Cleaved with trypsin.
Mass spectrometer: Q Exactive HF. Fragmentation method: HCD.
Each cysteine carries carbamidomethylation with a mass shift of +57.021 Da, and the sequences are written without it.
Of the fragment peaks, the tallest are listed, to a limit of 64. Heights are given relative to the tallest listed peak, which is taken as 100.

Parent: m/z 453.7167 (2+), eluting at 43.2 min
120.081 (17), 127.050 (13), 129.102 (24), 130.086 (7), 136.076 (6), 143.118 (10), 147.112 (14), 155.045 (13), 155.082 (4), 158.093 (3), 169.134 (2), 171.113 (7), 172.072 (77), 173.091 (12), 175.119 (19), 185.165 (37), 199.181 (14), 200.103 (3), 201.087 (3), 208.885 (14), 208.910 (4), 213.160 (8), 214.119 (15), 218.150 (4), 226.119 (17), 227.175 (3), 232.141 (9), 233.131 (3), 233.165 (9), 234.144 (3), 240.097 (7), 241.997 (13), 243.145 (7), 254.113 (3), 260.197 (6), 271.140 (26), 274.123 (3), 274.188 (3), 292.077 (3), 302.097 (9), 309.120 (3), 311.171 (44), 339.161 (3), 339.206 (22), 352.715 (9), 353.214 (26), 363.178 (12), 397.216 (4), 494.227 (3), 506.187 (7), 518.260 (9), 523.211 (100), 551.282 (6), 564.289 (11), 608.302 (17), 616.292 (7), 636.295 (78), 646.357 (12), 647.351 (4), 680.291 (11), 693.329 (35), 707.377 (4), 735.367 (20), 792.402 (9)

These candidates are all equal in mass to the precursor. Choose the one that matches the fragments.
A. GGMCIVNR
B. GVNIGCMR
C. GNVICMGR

(C)
Ion types: b and y; matched: 1 for A, 4 for B and 8 for C.

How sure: 99%
Ion assignments: b2-NH3 = 155.045; y1-NH3 = 158.093; b2 = 172.072; y1 = 175.119; int. VI-CO = 185.165; int. VI = 213.160; int. NV = 214.119; y2 = 232.141; a3 = 243.145; b3-NH3 = 254.113; b3 = 271.140; int. IC = 274.123; int. CM = 292.077; y3 = 363.178; y4-NH3 = 506.187; y4 = 523.211; y5 = 636.295; y6 = 735.367